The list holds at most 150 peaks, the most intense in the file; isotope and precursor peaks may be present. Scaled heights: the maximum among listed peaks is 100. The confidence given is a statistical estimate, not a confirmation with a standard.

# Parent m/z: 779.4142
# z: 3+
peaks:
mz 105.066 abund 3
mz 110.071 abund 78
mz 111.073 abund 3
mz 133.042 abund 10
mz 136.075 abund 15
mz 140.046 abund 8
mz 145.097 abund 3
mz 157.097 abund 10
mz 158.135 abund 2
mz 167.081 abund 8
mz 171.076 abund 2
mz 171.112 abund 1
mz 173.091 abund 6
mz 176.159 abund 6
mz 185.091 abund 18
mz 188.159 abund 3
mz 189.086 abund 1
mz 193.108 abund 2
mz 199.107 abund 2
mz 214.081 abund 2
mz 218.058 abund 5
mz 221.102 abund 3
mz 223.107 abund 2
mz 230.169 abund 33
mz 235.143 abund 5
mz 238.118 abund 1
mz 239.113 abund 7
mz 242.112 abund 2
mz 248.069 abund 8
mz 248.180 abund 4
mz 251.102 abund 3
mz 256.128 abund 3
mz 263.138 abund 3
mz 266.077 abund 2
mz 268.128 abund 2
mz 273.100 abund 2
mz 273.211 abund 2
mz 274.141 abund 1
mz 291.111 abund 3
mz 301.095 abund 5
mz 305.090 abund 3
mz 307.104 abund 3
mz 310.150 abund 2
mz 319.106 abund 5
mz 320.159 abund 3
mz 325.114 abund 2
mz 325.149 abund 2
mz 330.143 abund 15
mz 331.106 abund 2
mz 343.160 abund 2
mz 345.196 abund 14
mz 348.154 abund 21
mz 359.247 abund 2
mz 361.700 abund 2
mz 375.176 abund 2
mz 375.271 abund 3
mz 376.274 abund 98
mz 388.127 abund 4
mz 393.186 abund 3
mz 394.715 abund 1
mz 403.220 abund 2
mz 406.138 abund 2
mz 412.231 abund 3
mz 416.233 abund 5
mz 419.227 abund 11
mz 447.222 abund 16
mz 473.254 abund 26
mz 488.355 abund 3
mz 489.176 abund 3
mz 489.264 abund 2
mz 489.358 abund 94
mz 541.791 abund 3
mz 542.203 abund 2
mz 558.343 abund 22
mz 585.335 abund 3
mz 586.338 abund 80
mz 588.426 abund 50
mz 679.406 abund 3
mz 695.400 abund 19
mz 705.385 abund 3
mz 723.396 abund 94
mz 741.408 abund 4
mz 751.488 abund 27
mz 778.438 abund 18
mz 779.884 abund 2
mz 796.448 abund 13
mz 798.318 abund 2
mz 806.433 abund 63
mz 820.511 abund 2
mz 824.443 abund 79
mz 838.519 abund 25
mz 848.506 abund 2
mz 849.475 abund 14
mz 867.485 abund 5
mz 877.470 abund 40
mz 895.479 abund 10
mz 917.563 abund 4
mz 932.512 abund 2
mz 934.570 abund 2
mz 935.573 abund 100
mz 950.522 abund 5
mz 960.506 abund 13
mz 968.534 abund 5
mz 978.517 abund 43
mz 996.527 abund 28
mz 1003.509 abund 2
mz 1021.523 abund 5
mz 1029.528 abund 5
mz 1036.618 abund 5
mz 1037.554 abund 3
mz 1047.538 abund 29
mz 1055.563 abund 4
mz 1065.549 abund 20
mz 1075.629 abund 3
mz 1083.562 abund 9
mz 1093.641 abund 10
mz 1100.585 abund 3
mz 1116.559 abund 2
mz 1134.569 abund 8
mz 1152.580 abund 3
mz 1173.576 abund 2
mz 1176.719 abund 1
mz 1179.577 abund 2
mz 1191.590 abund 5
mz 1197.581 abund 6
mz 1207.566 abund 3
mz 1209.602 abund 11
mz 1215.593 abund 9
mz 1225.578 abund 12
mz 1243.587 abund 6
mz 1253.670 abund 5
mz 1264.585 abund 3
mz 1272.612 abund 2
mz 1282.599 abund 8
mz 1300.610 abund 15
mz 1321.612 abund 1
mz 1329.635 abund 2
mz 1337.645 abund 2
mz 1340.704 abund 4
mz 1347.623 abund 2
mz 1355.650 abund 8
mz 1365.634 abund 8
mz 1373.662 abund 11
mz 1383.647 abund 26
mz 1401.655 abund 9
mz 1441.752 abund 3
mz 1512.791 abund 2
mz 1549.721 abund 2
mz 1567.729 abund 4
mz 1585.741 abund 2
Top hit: [TMT6plex]-DAGIHTATSC[Carbamidomethyl]GTPSYVIK[TMT6plex], probability 99%
Molecular formula: C96[13C]8H168N24[15N]2O32S
Calculated monoisotopic mass: 2335.2248 Da
Error: -1.7 ppm
Cleavages seen: 17 of 17
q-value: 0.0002
Protein match: Uncharacterized protein (NEMVEDRAFT_v1g199871, A7RNV2)
Organism: Nematostella vectensis
Ions assigned: 376.274: y1, 489.358: y2, 588.426: y3, 751.488: y4, 838.519: y5, 935.573: y6, 1036.618: y7, 1093.641: y8, 1253.670: y9, 1340.704: y10, 1441.752: y11, 1512.791: y12, 345.196: b1, 416.233: b2, 473.254: b3, 586.338: b4, 723.396: b5, 824.443: b6, 895.479: b7, 996.527: b8, 1083.562: b9, 1243.587: b10, 1300.610: b11, 1401.655: b12, 1585.741: b14, 359.247: y1-NH3, 820.511: y5-H2O, 917.563: y6-H2O, 1075.629: y8-H2O, 705.385: b5-H2O, 806.433: b6-H2O, 877.470: b7-H2O, 978.517: b8-H2O, 1065.549: b9-H2O, 1225.578: b10-H2O, 1282.599: b11-H2O, 1383.647: b12-H2O, 1567.729: b14-H2O, 558.343: a4, 695.400: a5, 796.448: a6, 867.485: a7, 968.534: a8, 1055.563: a9, 1215.593: a10, 1272.612: a11, 1373.662: a12, 145.097: int TA-CO, 157.097: int PS-CO, 167.081: int PS-H2O, 171.076: int TS-H2O, 171.112: int GI, 173.091: int TA, 185.091: int PS, 189.086: int TS, 199.107: int TP, 218.058: int C[Carbamidomethyl]G, 221.102: int HT-H2O, 223.107: int SY-CO, 235.143: int YV-CO, 238.118: int GTP-H2O, 239.113: int HT, 248.069: int SC[Carbamidomethyl], 251.102: int SY, 256.128: int GTP, 263.138: int YV, 274.141: int TAT, 301.095: int C[Carbamidomethyl]GT-H2O, 305.090: int SC[Carbamidomethyl]G, 310.150: int HTA, 319.106: int C[Carbamidomethyl]GT, 330.143: int PSY-H2O, 343.160: int GTPS, 348.154: int PSY, 406.138: int TSC[Carbamidomethyl]G, 447.222: int PSYV, 110.071: immonium H, 133.042: immonium C(cam), 136.075: immonium Y, 230.169: intact tag, 111.073: immonium H iso1

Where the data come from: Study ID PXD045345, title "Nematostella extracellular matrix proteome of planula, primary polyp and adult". Sample species: Nematostella vectensis. Protease: trypsin. Measurements were performed with Q Exactive as the instrument.